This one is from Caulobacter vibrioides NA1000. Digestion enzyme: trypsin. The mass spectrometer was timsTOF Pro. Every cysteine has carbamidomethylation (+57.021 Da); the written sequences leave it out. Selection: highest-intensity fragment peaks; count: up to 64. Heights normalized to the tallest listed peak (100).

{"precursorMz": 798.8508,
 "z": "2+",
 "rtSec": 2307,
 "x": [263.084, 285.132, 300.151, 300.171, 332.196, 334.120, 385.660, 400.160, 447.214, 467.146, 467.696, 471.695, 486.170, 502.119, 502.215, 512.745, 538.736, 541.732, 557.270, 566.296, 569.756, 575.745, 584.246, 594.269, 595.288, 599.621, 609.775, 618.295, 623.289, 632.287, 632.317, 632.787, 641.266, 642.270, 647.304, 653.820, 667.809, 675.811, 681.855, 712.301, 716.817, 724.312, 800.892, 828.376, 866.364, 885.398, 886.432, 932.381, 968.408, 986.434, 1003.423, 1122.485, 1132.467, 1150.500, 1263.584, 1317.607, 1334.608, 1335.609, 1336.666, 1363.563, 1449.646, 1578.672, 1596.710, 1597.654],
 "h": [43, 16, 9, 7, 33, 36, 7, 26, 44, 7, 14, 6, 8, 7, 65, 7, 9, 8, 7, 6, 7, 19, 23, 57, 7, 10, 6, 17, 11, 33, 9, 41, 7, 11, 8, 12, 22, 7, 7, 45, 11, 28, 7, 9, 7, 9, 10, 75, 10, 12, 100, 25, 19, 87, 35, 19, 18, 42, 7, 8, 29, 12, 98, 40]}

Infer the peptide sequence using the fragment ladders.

The precursor at m/z 798.8508 with charge 2+ has a neutral mass of 1595.687 Da.

y ions, from the C-terminus, starting at water plus a proton (19.018):
y2 263.084: +244.066 = tentatively D + E, order unknown
y3 334.120: +71.036 = A
y4 447.214: +113.094 = L/I
y5 594.269: +147.055 = F
y7 828.376: +234.107 = tentatively A + Y, or F + S, or H + P, order unknown
y8 885.398: +57.022 = G
The last y ion falls 711.30 short of MH+, which corresponds to an unresolved gap

b series, read from the N-terminus, starting from a proton (1.007):
b2 285.132: +284.125 = tentatively F + H, order unknown
b3 400.160: +115.028 = D
b5 584.246: +184.086 = tentatively P + S, order unknown
b6 641.266: +57.020 = G
b7 712.301: +71.035 = A
b9 932.381: +220.080 = tentatively G + Y, order unknown
b10 1003.423: +71.042 = A
b11 1150.500: +147.077 = F
b12 1263.584: +113.084 = L/I
b13 1334.608: +71.024 = A
b14 1449.646: +115.038 = D
MH+ - H2O - last b ion: 129.04 = E

Across the two ladders, b 932.381 to the complement of y 828.376: 163.06 = Y

Combined: {284.125}D{184.086}GAGYAFLADE. These steps give only the mass of each gap. L = Leu or Ile.

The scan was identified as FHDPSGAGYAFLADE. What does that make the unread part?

The gap of 284.125 is FH, calculated 284.127.
The gap of 184.086 is PS, calculated 184.085.
Its calculated mass is 1595.689 Da, and the precursor gives 1595.687.

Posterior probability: 99%
Peak assignments: 263.084 y2; 285.132 b2; 332.196 internal AFL; 334.120 y3; 400.160 b3; 447.214 y4; 502.215 b10^2+; 575.745 b11^2+; 584.246 b5; 594.269 y5; 623.289 b12-H2O^2+; 632.287 b12^2+; 632.787 b12^2+ M+1; 641.266 b6; 647.304 y6-H2O; 667.809 b13^2+; 712.301 b7; 828.376 y7; 885.398 y8; 932.381 b9; 1003.423 b10; 1132.467 b11-H2O; 1150.500 b11; 1263.584 b12; 1334.608 b13; 1449.646 b14